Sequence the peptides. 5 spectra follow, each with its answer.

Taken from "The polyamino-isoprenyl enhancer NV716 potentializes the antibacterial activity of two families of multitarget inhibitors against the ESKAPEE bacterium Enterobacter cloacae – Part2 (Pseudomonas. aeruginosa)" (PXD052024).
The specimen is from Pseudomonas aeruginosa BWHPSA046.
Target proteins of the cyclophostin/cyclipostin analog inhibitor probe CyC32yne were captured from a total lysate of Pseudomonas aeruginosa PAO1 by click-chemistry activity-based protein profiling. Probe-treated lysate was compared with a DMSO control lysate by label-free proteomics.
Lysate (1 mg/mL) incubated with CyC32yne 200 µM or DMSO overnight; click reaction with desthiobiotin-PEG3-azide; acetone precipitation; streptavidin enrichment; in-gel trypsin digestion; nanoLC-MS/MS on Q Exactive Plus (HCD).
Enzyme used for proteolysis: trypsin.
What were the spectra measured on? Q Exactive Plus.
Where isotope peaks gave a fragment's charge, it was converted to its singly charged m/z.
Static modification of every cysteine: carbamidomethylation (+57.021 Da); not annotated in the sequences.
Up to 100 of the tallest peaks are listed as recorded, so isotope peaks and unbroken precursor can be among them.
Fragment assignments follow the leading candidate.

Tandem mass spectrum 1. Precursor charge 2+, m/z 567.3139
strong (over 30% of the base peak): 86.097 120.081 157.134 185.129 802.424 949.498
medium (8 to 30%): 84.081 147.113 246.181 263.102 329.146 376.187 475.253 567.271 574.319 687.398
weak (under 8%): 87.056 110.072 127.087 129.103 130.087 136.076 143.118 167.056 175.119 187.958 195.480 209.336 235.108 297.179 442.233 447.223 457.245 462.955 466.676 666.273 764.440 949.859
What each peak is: 147.113 = y1+ +K, 246.181 = y2+ +V, 475.253 = y4+ +ND, 574.319 = y5+ +V, 687.398 = y6+ +L, 802.424 = y7+ +D, 949.498 = y8+ +F, 185.129 = b2+ +AL, 447.223 = b4+ +FD, 129.103 = y1-H2O+, 130.087 = y1-NH3+, 457.245 = y4-H2O+, 157.134 = a2+, 235.108 = internal FD-CO, 263.102 = internal FD, 329.146 = internal VND, 376.187 = internal LFD, 442.233 = internal DLVN, 84.081 = immonium K-NH3, 86.097 = immonium L/I, 87.056 = immonium N, 120.081 = immonium F
Rank 1: ALFDLVNDVK
Probability correct: 99%

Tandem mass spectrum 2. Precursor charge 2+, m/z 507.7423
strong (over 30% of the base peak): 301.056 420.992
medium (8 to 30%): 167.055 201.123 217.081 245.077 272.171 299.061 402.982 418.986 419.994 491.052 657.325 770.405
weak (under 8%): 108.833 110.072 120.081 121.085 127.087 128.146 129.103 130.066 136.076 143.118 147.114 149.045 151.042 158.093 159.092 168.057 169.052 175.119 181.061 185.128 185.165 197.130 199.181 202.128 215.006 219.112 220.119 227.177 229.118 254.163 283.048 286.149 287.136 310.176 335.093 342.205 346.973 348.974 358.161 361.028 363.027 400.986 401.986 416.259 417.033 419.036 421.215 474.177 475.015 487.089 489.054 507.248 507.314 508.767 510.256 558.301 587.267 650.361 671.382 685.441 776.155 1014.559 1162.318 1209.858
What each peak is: 147.114 = y1+ +K, 310.176 = y2+ +Y, 510.256 = y4+ +AE, 657.325 = y5+ +F, 770.405 = y6+ +L, 245.077 = b2+ +DE, 358.161 = b3+ +L, 129.103 = y1-H2O+, 217.081 = a2+, 120.081 = immonium F, 136.076 = immonium Y, 121.085 = immonium F isotope
Rank 1: DELFAEYK
Probability correct: 90%

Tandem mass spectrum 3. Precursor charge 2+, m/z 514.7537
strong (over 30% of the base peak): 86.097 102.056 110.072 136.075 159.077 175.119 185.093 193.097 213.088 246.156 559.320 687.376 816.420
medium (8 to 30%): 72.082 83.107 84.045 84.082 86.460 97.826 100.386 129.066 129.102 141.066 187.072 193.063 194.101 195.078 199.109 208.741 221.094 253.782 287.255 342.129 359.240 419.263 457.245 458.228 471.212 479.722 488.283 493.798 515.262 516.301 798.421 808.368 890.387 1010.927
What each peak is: 175.119 = y1+ +R, 359.240 = y3+ +AI, 488.283 = y4+ +E, 559.320 = y5+ +A, 687.376 = y6+ +Q, 816.420 = y7+ +E, 457.245 = y8++ +P, 213.088 = b2+ +DP, 342.129 = b3+ +E, 798.421 = y7-H2O+, 195.078 = b2-H2O+, 185.093 = a2+, 84.045 = immonium E-H2O, 86.097 = immonium L/I, 102.056 = immonium E
Rank 1: DPEQAEAIR
Probability correct: 99%

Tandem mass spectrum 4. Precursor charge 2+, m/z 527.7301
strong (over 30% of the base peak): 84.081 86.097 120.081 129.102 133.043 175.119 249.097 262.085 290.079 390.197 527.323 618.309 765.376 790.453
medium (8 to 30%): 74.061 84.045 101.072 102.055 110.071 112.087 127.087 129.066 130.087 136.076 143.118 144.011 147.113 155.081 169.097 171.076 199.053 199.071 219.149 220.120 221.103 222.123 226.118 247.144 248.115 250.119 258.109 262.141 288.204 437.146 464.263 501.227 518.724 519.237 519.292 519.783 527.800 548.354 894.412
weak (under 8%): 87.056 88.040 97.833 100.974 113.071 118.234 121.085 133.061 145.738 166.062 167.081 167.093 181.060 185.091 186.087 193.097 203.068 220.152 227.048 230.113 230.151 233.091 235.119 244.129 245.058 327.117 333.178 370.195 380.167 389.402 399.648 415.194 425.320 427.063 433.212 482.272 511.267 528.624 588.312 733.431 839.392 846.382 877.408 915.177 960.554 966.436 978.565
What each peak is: 147.113 = y1+ +K, 262.141 = y2+ +D, 333.178 = y3+ +A, 390.197 = y4+ +G, 519.237 = y5+ +E, 618.309 = y6+ +V, 765.376 = y7+ +F, 894.412 = y8+ +E, 290.079 = b2+ +CE, 437.146 = b3+ +F, 129.102 = y1-H2O+, 130.087 = y1-NH3+, 244.129 = y2-H2O+, 501.227 = y5-H2O+, 133.043 = a1+, 262.085 = a2+, 518.724 = prec-H2O++, 258.109 = internal EGA, 84.045 = immonium E-H2O, 84.081 = immonium K-NH3, 88.040 = immonium D, 102.055 = immonium E, 120.081 = immonium F, 121.085 = immonium F isotope
Rank 1: CEFVEGADK
Probability correct: 99%

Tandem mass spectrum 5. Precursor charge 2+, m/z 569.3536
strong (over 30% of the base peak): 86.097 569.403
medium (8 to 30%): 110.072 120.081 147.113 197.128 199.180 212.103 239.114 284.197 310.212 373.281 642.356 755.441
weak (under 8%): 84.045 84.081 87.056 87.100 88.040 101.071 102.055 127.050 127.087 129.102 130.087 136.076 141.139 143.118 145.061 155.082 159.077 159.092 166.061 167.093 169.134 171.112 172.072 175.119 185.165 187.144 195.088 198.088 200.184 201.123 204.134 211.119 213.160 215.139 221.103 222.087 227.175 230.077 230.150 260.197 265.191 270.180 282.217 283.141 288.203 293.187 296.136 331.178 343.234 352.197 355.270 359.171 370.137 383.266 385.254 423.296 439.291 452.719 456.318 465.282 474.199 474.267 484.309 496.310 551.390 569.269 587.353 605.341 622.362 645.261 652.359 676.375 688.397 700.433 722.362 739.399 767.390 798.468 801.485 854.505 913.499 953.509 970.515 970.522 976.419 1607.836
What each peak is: 175.119 = y1+ +R, 288.203 = y2+ +L, 385.254 = y3+ +P, 642.356 = y6+ +GAE, 755.441 = y7+ +L, 854.505 = y8+ +V, 171.112 = b2+ +LG, 284.197 = b3+ +L, 383.266 = b4+ +V, 143.118 = a2+, 355.270 = a4+, 270.180 = internal GLV, 84.045 = immonium E-H2O, 86.097 = immonium L/I, 102.055 = immonium E, 87.100 = immonium L/I isotope
Rank 1: LGLVLGAEPLR
Probability correct: 99%